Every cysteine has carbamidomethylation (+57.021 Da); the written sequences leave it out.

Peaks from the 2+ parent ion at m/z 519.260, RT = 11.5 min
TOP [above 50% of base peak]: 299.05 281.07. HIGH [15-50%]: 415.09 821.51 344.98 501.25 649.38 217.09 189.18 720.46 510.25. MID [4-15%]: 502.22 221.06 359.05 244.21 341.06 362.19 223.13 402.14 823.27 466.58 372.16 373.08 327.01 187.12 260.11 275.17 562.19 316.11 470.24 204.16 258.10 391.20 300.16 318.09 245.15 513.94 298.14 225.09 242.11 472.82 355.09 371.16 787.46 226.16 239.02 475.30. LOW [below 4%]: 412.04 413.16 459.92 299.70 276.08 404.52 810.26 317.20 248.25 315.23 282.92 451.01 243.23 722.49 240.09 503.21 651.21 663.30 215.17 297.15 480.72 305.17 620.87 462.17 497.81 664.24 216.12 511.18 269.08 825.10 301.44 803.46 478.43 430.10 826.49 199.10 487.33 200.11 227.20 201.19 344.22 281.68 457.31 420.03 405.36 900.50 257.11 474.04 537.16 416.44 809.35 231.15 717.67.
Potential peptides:
- SETASSLSQK: 99%
Intensity explained: 23%
Backbone bonds with an ion: 6 of 9
Protein: Inactive tyrosine-protein kinase PEAK1 (Peak1, Q69Z38)
Protein's organism: Mus musculus
Observed mass: 1036.505 Da
Ion assignments: 275.17 y2, 362.19 y3, 475.30 y4, 649.38 y6, 720.46 y7, 821.51 y8, 217.09 b2, 318.09 b3, 344.22 y3-H2O, 457.31 y4-H2O, 803.46 y8-H2O, 199.10 b2-H2O, 371.16 b4-H2O, 189.18 a2, 510.25 precursor-H2O(2+)

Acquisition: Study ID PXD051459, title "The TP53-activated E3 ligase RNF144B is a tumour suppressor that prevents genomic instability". Species of origin: Mus musculus. Sample details: material: oncogene-expressing (E1A, HRas G12V) mouse embryonic fibroblasts; genotype: Rnf144b knockdown (shRNA); medium: DMEM with 10% FBS. The proteins underwent trypsin digestion. The instrument was Orbitrap Eclipse, and the fragmentation method was HCD. Fragment tolerance: 0.5 m/z.